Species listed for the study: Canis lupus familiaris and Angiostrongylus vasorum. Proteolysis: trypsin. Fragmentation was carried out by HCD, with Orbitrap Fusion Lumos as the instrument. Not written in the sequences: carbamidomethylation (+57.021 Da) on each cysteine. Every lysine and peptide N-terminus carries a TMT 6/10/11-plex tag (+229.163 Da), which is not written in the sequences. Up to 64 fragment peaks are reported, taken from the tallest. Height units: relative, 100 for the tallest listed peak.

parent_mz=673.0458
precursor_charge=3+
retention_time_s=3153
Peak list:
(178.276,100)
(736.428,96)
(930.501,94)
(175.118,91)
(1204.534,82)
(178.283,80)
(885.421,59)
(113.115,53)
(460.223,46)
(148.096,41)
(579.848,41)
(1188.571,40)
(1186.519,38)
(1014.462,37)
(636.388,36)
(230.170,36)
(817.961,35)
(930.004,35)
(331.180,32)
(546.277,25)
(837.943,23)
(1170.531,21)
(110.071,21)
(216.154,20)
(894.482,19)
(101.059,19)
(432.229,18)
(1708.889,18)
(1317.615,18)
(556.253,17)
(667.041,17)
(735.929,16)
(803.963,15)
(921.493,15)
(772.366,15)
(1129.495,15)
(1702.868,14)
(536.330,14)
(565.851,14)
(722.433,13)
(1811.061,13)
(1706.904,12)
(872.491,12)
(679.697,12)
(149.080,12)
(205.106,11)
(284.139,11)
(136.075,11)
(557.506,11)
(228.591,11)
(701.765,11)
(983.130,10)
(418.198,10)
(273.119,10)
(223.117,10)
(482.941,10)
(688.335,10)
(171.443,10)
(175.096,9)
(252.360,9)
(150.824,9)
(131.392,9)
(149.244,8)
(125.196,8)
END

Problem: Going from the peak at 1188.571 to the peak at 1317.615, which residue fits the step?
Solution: Taking the difference yields 129.044, in agreement with glutamate (E), residue mass 129.043.

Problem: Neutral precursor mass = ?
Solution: Evaluating 3 × (m/z − 1.00728) gives 2016.116 Da.

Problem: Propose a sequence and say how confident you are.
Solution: LKEGGGASLAEYHAR (confidence 0.99)

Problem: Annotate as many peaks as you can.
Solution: 736.428 [b11++]; 175.118 [y1]; 579.848 [b8++]; 1188.571 [y12]; 636.388 [b9++]; 230.170 [cleaved tag]; 817.961 [b12++]; 546.277 [y4]; 837.943 [y14++]; 110.071 [imm(H)]; 1317.615 [y13]; 667.041 [prec-H2O+++]; 536.330 [b7++]; 136.075 [imm(Y)]; 273.119 [GGAS internal]

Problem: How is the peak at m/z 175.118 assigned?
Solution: You are looking at y1 at m/z 175.118, which corresponds to the last residue (R), charge 1+.